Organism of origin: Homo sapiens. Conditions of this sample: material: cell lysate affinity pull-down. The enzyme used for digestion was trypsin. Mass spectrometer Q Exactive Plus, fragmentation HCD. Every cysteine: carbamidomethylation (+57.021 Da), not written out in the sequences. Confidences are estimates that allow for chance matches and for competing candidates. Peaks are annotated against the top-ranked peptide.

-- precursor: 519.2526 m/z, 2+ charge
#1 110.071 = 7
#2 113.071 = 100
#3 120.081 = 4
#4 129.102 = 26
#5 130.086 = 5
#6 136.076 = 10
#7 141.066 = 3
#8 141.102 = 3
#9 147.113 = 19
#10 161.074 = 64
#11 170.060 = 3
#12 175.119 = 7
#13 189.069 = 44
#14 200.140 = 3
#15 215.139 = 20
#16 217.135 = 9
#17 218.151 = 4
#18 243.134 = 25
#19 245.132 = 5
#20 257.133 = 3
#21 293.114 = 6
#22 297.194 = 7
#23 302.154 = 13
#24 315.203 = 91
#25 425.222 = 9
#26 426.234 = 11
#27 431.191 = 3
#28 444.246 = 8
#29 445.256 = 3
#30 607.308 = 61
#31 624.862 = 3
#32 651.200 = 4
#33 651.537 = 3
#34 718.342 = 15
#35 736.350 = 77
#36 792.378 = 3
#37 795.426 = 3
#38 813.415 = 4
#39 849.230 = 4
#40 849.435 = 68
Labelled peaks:
mz,ion
147.113,y1 +K
218.151,y2 +A
315.203,y3 +P
444.246,y4 +E
607.308,y5 +Y
736.350,y6 +E
849.435,y7 +L
425.222,y7^2
189.069,b2 +GM
302.154,b3 +L
431.191,b4 +E
129.102,y1-18
130.086,y1-17
200.140,y2-18
297.194,y3-18
426.234,y4-18
718.342,y6-18
161.074,a2
215.139,internal LE-28
217.135,internal ML-28
243.134,internal LE
245.132,internal ML
293.114,internal EY
136.076,imm. Y
Candidate: GMLEYEPAK
Estimated probability: 99%
Competing matches: none
Modifications: none; Elemental formula: C46H72N10O15S; Monoisotopic mass: 1036.4899 Da; Bonds covered: 7 of 8; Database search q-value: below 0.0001; Source protein: Serine/threonine-protein kinase STK11 (STK11, Q15831); Residues: 288-296; Protein's organism: Homo sapiens; Observed mass: 1036.491 Da